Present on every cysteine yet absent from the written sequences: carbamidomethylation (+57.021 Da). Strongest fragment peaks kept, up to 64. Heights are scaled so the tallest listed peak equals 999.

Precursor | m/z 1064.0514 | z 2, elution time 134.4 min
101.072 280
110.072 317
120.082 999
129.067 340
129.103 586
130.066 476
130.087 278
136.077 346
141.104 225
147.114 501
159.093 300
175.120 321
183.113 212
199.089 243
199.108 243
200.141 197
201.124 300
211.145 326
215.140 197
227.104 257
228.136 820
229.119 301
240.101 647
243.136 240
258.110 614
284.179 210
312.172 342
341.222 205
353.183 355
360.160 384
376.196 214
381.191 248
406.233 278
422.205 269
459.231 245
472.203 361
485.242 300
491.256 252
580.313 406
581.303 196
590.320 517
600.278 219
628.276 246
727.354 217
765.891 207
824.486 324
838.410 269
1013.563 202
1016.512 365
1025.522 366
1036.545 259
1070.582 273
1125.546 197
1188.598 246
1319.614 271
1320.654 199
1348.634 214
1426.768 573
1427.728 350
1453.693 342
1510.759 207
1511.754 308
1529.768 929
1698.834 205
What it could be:
1) EQLNLPLMYGNSTFITTGK (confidence 90%)
Modifications: none | Theoretical neutral mass: 2126.0718 Da | Mass error: +7.7 ppm | Explained intensity: 38% | Bonds covered: 8 of 18 | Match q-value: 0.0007 | From protein: serine C-palmitoyltransferase (CAALFM_CR08640CA, Q5A325) | Taxon: Candida albicans | Residues the ladder does not order: E1-Q2, L3-N4, P6-L7, G10-I15, T16-G18
Ions assigned:
mz,ion
101.072,imm Q
120.082,imm F
129.103,y1-H2O
130.087,y1-NH3
136.077,imm Y
147.114,y1
240.101,b2-H2O
258.110,b2
341.222,int. LNL
353.183,b3-H2O
406.233,y4
485.242,b4
580.313,b5-H2O
581.303,b5-NH3
1025.522,y10
1188.598,y11
1319.614,y12
1511.754,y14-H2O
1529.768,y14

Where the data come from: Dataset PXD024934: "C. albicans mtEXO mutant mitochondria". Taxonomy: Candida albicans. Conditions of this sample: material: isolated mitochondria; extract: FASP trypsin digest. Digestion protease: trypsin. MS instrument: LTQ Orbitrap Elite | fragmentation: HCD.